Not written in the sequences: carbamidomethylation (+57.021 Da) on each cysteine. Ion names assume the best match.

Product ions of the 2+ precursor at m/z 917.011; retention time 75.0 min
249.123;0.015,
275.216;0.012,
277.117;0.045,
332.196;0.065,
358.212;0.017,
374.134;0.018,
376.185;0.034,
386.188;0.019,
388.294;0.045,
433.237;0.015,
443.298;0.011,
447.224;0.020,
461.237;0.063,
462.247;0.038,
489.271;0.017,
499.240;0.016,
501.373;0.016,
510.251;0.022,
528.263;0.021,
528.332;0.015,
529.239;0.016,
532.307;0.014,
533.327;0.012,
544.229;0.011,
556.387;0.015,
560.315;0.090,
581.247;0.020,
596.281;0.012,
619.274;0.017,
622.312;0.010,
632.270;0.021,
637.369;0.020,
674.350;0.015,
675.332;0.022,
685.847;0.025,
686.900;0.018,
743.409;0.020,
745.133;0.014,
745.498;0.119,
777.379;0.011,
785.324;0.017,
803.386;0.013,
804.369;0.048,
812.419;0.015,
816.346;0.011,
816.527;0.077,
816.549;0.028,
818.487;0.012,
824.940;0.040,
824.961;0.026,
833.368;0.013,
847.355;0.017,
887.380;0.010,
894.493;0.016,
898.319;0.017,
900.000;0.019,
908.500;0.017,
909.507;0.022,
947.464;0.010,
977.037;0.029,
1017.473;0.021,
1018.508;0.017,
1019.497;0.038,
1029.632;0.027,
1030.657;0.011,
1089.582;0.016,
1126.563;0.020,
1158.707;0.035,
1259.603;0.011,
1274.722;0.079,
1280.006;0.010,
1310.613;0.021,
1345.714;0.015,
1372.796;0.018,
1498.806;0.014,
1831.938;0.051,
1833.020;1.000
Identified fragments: 388.29 [y3 +LKK], 501.37 [y4 +I], 745.50 [y6 +PF], 816.53 [y7 +A], 1029.63 [y9 +NV], 1158.71 [y10 +E], 637.37 [y11^2 +D], 1372.80 [y12 +V], 686.90 [y12^2], 824.96 [y14^2 +FE], 332.20 [b3 +AIF], 461.24 [b4 +E], 560.32 [b5 +V], 675.33 [b6 +D], 804.37 [b7 +E], 1017.47 [b9 +NV], 908.50 [parent-NH3^2], 1833.02 [parent], 358.21 [int(PFI)], 376.19 [int(FEV)], 489.27 [int(IFEV)]
Possible peptides:
  AIFEVDENVAPFILKK, probability 0.99
Modifications: none
Calculated mass: 1832.0084 Da
Explained intensity: 62%
Cleavages seen: 10 of 15
Organism: Flavobacterium johnsoniae
Observed mass: 1832.007 Da
Order not fixed by the main ion series: A1-I2, N8-V9, P11-F12, L14-K16

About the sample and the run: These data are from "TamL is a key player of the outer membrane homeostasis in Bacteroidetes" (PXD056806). The sample was taken from Flavobacterium johnsoniae. Experimental condition: medium: CYE medium. Cleavage enzyme: trypsin. MS used: timsTOF Pro.